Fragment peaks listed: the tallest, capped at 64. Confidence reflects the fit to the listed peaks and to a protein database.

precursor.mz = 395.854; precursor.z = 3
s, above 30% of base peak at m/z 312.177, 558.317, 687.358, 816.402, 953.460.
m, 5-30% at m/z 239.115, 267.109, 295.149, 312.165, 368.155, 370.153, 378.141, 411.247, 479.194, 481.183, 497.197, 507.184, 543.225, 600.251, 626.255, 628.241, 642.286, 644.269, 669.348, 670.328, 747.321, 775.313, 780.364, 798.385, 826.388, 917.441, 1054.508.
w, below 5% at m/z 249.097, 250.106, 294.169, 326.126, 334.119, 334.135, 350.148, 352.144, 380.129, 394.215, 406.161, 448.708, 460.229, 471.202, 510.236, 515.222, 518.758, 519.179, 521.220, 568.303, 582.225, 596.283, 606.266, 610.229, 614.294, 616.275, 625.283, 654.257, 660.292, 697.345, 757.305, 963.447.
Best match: MTHEEFVHR
Confidence: very strong
Calculated monoisotopic mass: 1184.5397 Da
Matched intensity: 73%
Bond coverage: 7 of 8
Residues whose order the peaks leave open: H8-R9
Explained peaks: 239.12 is int. TH, 249.10 is int. HE-H2O, 267.11 is int. HE, 294.17 is y2-H2O, 295.15 is y2-NH3, 312.18 is y2, 350.15 is int. THE-H2O, 352.14 is b3-H2O, 368.16 is int. THE, 370.15 is b3, 406.16 is int. EEF, 411.25 is y3, 481.18 is b4-H2O, 497.20 is int. THEE, 558.32 is y4, 610.23 is b5-H2O, 628.24 is b5, 669.35 is y5-H2O, 670.33 is y5-NH3, 687.36 is y5, 757.31 is b6-H2O, 775.31 is b6, 798.39 is y6-H2O, 816.40 is y6, 953.46 is y7, 1054.51 is y8

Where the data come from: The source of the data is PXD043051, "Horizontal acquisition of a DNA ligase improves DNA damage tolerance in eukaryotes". Sample from Adineta vaga. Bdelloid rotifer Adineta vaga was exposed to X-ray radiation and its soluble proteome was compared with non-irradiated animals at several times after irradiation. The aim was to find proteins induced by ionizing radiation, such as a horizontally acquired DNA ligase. Conditions of this sample: material: whole animal soluble protein extract. The peptides come from proteins digested with trypsin. Instrument | timsTOF Pro.